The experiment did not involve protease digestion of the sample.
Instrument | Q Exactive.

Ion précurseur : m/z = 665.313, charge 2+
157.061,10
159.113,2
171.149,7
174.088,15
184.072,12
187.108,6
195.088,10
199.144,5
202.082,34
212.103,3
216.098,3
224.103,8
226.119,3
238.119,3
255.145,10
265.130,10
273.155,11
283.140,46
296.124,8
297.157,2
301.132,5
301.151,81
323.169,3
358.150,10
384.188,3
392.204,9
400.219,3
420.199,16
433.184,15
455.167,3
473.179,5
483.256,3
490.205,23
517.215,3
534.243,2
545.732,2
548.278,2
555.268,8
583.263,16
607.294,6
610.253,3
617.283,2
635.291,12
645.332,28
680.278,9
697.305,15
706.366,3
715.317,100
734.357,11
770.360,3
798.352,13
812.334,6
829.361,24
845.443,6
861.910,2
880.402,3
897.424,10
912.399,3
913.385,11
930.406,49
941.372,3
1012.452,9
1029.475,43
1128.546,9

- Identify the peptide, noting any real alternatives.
  NSVVTNPQGHYN [confident, 99%]

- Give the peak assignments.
  m/z 159.113: int. SV-CO
m/z 171.149: int. VV-CO
m/z 174.088: a2
m/z 184.072: b2-H2O
m/z 187.108: int. SV
m/z 195.088: int. GH
m/z 199.144: int. VV
m/z 202.082: b2
m/z 212.103: int. NP
m/z 216.098: int. TN
m/z 226.119: int. PQ
m/z 273.155: a3
m/z 283.140: b3-H2O
m/z 296.124: y2
m/z 301.132: int. HY
m/z 301.151: b3
m/z 358.150: int. GHY
m/z 400.219: b4
m/z 420.199: int. PQGH
m/z 433.184: y3
m/z 473.179: y4-NH3
m/z 483.256: b5-H2O
m/z 490.205: y4
m/z 583.263: int. PQGHY
m/z 715.317: y6
m/z 812.334: y7-NH3
m/z 829.361: y7
m/z 912.399: y8-H2O
m/z 913.385: y8-NH3
m/z 930.406: y8
m/z 1012.452: y9-NH3
m/z 1029.475: y9
m/z 1128.546: y10